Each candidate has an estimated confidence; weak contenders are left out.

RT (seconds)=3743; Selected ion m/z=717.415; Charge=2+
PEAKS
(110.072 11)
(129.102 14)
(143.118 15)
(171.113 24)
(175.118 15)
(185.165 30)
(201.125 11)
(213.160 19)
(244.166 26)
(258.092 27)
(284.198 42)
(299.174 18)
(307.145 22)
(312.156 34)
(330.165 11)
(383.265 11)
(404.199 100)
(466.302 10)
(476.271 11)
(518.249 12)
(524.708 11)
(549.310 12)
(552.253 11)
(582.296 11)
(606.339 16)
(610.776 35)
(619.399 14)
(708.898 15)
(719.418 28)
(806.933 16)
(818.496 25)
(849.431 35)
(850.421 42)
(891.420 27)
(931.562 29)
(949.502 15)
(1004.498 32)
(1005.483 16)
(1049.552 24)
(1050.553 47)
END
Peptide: VAQIHGIVLVPC(cam)K
Probability correct: 0.90
Molecular formula: C65H112N18O16S
Bond coverage: 9 of 12
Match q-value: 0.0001
Precursor neutral mass: 1432.815 Da
Order taken from the database: V1-A2, I4-H5, C12-K13
Identified fragments: 110.072 = imm. H, 129.102 = y1-18, 143.118 = a2, 171.113 = b2, 299.174 = b3, 307.145 = y2, 383.265 = internal GIVL, 404.199 = y3, 549.310 = b5, 606.339 = b6, 708.898 = prec-17^2, 719.418 = b7, 818.496 = b8, 931.562 = b9

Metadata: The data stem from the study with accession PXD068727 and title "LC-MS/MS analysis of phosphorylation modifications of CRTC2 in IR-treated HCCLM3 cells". Derived from Homo sapiens. The sample: strain: HCCLM3; material: cells; treatment: ionizing irradiation; extract: CRTC2 pull-down, tryptic digest. Enzyme: trypsin. The instrument was Orbitrap Eclipse, and the fragmentation method was HCD.